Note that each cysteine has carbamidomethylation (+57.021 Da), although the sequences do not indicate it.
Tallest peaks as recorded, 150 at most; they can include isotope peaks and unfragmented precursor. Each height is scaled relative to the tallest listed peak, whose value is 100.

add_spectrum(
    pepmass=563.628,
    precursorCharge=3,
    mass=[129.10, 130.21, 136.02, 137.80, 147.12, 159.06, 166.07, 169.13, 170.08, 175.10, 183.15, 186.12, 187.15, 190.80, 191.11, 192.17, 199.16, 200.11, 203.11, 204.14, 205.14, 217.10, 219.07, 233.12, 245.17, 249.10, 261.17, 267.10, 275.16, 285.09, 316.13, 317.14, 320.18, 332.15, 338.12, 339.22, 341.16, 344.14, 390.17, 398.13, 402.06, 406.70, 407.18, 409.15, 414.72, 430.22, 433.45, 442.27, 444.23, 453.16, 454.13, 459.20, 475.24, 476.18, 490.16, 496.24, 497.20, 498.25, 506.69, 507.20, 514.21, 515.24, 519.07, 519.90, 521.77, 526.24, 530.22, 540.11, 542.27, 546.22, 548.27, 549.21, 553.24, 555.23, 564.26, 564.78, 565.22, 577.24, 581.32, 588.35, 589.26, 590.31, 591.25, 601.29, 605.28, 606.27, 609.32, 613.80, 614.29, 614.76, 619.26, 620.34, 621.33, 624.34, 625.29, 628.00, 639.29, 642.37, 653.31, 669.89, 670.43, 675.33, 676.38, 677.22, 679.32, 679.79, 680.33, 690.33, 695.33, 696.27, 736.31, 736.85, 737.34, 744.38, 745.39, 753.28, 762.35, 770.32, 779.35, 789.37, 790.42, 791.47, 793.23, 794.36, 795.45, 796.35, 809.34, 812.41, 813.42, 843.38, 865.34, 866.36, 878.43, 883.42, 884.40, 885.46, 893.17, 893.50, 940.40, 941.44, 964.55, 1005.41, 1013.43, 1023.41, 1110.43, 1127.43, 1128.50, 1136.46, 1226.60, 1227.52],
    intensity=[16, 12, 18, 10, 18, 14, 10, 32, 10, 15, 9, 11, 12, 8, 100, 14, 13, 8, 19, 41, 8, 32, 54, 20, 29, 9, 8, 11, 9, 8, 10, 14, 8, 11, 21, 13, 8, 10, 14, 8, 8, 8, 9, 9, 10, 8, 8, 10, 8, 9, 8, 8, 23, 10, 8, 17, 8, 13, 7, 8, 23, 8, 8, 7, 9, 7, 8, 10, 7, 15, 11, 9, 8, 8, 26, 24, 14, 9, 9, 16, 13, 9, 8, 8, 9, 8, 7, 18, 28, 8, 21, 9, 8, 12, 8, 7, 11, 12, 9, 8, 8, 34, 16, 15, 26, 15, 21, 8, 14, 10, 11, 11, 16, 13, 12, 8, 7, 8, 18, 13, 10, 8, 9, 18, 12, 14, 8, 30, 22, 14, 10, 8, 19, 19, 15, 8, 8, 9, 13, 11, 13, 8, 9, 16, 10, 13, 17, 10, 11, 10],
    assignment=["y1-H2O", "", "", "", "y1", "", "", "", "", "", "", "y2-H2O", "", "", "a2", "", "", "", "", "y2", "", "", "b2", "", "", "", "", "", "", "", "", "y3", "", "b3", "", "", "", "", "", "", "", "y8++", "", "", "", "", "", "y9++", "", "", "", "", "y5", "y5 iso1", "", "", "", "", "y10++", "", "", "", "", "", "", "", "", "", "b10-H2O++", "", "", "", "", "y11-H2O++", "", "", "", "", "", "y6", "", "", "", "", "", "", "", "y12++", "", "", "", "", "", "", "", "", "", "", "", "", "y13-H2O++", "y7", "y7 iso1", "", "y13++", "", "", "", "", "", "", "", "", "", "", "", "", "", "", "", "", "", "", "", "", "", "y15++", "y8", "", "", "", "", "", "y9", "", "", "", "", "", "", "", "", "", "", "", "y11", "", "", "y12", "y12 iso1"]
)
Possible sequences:
  AFLMVDEAHSIGTIGK (confidence 0.99)
Modified residues: none
Formula: C75H121N19O23S
Share of listed intensity explained: 27%
Backbone bonds with an ion: 14 of 15
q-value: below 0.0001
From protein: 8-amino-7-oxononanoate synthase (Tery_1973, Q113V0)
Order not fixed by the main ion series: G12-T13

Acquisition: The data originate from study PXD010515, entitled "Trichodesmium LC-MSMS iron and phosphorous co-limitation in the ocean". The sample was prepared from Trichodesmium erythraeum IMS101. Sample details: strain: IMS101. Protease used: trypsin. Measurements were performed with Orbitrap Fusion as the instrument. Fragments were measured at unit resolution, so match them within 0.5 m/z.